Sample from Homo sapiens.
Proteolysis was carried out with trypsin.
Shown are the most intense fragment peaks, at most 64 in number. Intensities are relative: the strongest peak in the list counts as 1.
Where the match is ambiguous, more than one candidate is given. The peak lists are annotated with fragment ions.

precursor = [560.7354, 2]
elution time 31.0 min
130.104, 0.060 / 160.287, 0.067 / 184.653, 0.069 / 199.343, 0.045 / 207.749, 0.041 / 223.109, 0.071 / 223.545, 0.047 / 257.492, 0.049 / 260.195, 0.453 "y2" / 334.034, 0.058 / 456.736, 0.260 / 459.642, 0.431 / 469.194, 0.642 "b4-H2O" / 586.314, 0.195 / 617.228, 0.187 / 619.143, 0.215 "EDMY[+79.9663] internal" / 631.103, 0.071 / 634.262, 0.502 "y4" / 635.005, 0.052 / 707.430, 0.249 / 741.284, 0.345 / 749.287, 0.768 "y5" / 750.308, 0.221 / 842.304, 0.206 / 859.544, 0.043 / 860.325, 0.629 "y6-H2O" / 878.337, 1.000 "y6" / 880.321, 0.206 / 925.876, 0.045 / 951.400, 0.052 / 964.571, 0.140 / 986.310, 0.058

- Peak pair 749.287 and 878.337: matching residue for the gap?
  For a gap of 129.050, the match is glutamate (E), with residue mass 129.043.

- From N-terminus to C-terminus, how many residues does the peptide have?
  8 residues in total.

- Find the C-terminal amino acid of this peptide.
  Lysine, symbol K.

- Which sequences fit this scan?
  {"ELEDMY[+79.9663]LK": "99%"}